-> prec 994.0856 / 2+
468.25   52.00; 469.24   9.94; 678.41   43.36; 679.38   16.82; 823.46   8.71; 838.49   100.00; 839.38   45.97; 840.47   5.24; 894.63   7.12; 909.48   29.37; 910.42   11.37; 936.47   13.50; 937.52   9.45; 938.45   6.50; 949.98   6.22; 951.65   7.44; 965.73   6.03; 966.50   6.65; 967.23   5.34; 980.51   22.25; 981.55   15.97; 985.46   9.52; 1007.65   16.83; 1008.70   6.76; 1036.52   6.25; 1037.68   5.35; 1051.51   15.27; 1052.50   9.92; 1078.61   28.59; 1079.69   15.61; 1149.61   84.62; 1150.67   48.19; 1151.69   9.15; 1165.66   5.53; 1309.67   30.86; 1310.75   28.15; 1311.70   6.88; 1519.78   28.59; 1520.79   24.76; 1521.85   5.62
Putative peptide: MLPLLAALLAAAC[Carbamidomethyl]PLPPVR 90%
Calculated mass: 1986.1522 Da | Precursor mass error: +2.2 ppm | Explained intensity: 88% | Bonds covered: 7 of 18
Marked peaks: y4+ (468.25); y6+ (678.41); y7+ (838.49); y8+ (909.48); y9+ (980.51); y10+ (1051.51); b8+ (823.46); b9+ (936.47); b10+ (1007.65); b11+ (1078.61); b12+ (1149.61); b13+ (1309.67); b15+ (1519.78); y4+ isotope (469.24); y6+ isotope (679.38); y7+ isotope (839.38); y8+ isotope (910.42); b9+ isotope (937.52); y9+ isotope (981.55); b10+ isotope (1008.70); y10+ isotope (1052.50); b11+ isotope (1079.69); b12+ isotope (1150.67); b13+ isotope (1310.75); b15+ isotope (1520.79)

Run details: Sample details: run type: standard; material: synthetic tryptic peptide pool. MS2 spectra: CID, acquired on Orbitrap Fusion ETD. Fragment tolerance: 0.5 m/z. No biological sample was used; the peptides were synthesised.